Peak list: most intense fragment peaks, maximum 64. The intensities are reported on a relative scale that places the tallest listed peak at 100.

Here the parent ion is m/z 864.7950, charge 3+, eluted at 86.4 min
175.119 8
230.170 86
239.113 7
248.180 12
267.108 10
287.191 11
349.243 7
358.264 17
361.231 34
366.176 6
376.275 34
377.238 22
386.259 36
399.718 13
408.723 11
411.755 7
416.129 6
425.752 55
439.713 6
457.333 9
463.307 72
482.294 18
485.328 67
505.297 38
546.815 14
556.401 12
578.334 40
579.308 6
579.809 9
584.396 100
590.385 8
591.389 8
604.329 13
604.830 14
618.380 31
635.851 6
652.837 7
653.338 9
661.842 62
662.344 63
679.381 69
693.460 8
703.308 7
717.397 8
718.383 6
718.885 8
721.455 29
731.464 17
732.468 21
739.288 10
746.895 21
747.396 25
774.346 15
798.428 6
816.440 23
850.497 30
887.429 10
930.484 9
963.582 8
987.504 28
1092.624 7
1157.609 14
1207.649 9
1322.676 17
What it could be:
  [TMT6plex]-GVVVHELEDDLGLGNHTDSK[TMT6plex] (confidence 99%)
Monoisotopic mass: 2591.3597 Da; Explained intensity: 82%; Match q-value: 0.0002; Protein's organism: Drosophila melanogaster; Measured neutral mass: 2591.363 Da
Ions assigned: b4+ (584.396); intact tag (230.170); y2+ (463.307); y4+ (679.381); b3+ (485.328); b10++ isotope (662.344); b10++ (661.842); b6++ (425.752); y3+ (578.334); b2+ (386.259); y1+ (376.275); b5++ (361.231); b6+ (850.497); b5+ (721.455); y7+ (987.504); b12++ isotope (747.396); y5+ (816.440); b12++ (746.895); b7++ (482.294); a2+ (358.264); b10+ (1322.676); b8++ (546.815); y9+ (1157.609); b9++ isotope (604.830); y5-H2O++ (399.718); b9++ (604.329); a4+ (556.401); b1+ (287.191); y5++ (408.723); internal HE (267.108); y6+ (930.484); b10-H2O++ isotope (653.338); b9+ (1207.649); a3+ (457.333); b11++ isotope (718.885); b7+ (963.582); a5+ (693.460); internal HT (239.113); b10-H2O++ (652.837); b8+ (1092.624); y5-H2O+ (798.428); internal VHE (366.176); b11++ (718.383); y10++ (635.851); y9++ (579.308)

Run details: Sample origin: Drosophila melanogaster. Conditions of this sample: run type: fraction series; strain: w1118; material: thorax (skeletal muscle), male; mixed conditions: age 1 week and 8 weeks; fraction: 8. Proteolysis: trypsin. The spectra come from Orbitrap Fusion, and fragmentation was by HCD.